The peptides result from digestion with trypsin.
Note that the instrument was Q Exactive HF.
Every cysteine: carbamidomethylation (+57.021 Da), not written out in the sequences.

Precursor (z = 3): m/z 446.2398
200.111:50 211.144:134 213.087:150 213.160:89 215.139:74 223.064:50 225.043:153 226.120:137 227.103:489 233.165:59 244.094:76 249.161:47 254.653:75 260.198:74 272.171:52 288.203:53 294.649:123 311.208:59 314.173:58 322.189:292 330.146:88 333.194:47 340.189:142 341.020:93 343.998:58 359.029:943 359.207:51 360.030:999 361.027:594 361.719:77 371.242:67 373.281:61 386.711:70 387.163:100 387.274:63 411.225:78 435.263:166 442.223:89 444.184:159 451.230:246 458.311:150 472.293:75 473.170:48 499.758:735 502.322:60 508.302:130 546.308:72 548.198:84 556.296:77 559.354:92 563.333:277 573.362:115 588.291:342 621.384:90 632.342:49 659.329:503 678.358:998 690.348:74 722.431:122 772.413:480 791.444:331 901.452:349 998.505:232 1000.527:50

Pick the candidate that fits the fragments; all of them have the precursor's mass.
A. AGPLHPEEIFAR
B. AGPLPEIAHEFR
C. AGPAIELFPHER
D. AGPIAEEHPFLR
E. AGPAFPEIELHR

B, namely AGPLPEIAHEFR. Ion types: b and y; matched: 4 for A, 12 for B, 2 for C, 6 for D and 2 for E.

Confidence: 99%
Marked peaks: b3 (226.120), y4²⁺ (294.649), internal EIA (314.173), y2 (322.189), internal LPE (340.189), y6²⁺ (386.711), internal PEIA (411.225), y7-H2O²⁺ (442.223), y3 (451.230), y8²⁺ (499.758), y9²⁺ (556.296), y4 (588.291), y5 (659.329), y6 (772.413), y7 (901.452), y8 (998.505)